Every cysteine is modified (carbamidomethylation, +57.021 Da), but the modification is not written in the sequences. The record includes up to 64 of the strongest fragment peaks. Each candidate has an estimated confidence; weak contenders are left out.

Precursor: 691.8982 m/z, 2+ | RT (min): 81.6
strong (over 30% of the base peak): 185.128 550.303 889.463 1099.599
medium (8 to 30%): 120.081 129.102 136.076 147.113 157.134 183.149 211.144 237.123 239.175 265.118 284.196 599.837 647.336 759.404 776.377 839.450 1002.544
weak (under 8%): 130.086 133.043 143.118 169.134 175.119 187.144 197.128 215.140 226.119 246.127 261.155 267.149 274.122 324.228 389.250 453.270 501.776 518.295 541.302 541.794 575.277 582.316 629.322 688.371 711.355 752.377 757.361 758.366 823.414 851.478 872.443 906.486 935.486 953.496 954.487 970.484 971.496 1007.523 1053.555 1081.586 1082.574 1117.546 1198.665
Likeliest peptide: LAVPLLEEEKNK
Conf.: 99%
Alternatives: nothing close
Elemental formula: C62H107N15O20; Calculated monoisotopic mass: 1381.7817 Da; Backbone bonds with an ion: 10 of 11; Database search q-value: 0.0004; Protein: Vitellogenin domain-containing protein (apobb.1, A0A8C4GX89); Protein positions: 152-163; Species: Dicentrarchus labrax; Specificity: one end was not made by the enzyme
Peak annotations: 129.10 (y1-H2O), 130.09 (y1-NH3), 147.11 (y1), 157.13 (a2), 169.13 (internal VP-CO), 183.15 (internal PL-CO), 185.13 (b2), 197.13 (internal VP), 211.14 (internal PL), 261.16 (y2), 284.20 (b3), 324.23 (internal PLL), 389.25 (y3), 453.27 (internal PLLE), 501.78 (y8^2), 518.30 (y4), 541.30 (y9-H2O^2), 541.79 (y9-NH3^2), 550.30 (y9^2), 582.32 (internal PLLEE), 599.84 (y10^2), 629.32 (y5-H2O), 647.34 (y5), 711.36 (internal PLLEEE), 758.37 (y6-H2O), 776.38 (y6), 872.44 (y7-NH3), 889.46 (y7), 1002.54 (y8), 1081.59 (y9-H2O), 1082.57 (y9-NH3), 1099.60 (y9), 1198.67 (y10)

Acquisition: The biological material was derived from Dicentrarchus labrax. Experimental condition: material: blood serum. Digestion of the proteins employed trypsin. What were the spectra measured on? Orbitrap Exploris 480.